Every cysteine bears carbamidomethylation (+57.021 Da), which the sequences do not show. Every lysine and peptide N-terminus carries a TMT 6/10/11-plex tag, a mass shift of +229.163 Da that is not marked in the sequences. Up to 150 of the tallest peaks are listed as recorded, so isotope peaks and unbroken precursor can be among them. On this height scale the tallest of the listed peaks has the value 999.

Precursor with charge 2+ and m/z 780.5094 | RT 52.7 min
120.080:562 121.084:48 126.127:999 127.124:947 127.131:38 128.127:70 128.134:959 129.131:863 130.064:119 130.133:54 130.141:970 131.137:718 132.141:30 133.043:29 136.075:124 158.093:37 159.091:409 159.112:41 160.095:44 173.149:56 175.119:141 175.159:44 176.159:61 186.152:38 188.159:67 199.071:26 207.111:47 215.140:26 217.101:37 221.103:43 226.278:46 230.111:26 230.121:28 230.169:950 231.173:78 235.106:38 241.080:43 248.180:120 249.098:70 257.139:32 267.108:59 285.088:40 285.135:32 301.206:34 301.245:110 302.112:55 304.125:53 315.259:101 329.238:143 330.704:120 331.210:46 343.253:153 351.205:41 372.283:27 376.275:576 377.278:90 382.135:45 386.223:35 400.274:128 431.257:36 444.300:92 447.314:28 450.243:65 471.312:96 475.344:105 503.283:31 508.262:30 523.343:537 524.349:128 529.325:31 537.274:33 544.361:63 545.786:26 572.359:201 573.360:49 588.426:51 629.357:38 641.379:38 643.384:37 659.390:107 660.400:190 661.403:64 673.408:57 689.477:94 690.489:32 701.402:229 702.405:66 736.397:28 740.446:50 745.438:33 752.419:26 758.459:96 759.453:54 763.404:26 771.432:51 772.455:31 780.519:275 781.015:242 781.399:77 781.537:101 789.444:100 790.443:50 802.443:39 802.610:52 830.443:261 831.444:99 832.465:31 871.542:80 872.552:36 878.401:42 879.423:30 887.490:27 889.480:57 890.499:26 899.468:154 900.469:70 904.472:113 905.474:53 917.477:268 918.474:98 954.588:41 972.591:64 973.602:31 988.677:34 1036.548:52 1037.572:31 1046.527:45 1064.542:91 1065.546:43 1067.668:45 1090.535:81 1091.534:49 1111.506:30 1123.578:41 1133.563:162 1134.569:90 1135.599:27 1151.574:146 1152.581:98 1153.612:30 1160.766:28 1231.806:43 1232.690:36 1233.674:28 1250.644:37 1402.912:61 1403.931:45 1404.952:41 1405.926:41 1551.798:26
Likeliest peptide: VAATSVITIVK (confidence 99%)
Modifications: only the fixed ones | Matched intensity: 50% | Cleavages seen: 10 of 10 | Protein match: Transcription factor MafG (MAFG, O15525) | Order taken from the database: none
Ion assignments:
376.275 → y1
475.344 → y2
588.426 → y3
689.477 → y4
329.238 → b1
400.274 → b2
471.312 → b3
572.359 → b4
659.390 → b5
758.459 → b6
871.542 → b7
972.591 → b8
641.379 → b5-H2O
740.446 → b6-H2O
954.588 → b8-H2O
1067.668 → b9-H2O
301.245 → a1
372.283 → a2
544.361 → a4
230.169 → tag ion
126.127 → reporter ion
127.124 → reporter ion
127.131 → reporter ion
128.127 → reporter ion
128.134 → reporter ion
129.131 → reporter ion
130.133 → reporter ion
130.141 → reporter ion
131.137 → reporter ion
132.141 → reporter ion isotope
231.173 → tag ion isotope
377.278 → y1 isotope
573.360 → b4 isotope
872.552 → b7 isotope
973.602 → b8 isotope

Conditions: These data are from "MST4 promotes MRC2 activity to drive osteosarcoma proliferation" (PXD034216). In terms of species, the sample is from Homo sapiens. Sample conditions: strain: SaOS-2; material: osteosarcoma cells; tmt mix: MST4 overexpression and empty vector control, three replicates each. Protein digestion was performed with trypsin. Instrument used: Orbitrap Fusion. Fragmentation used: HCD.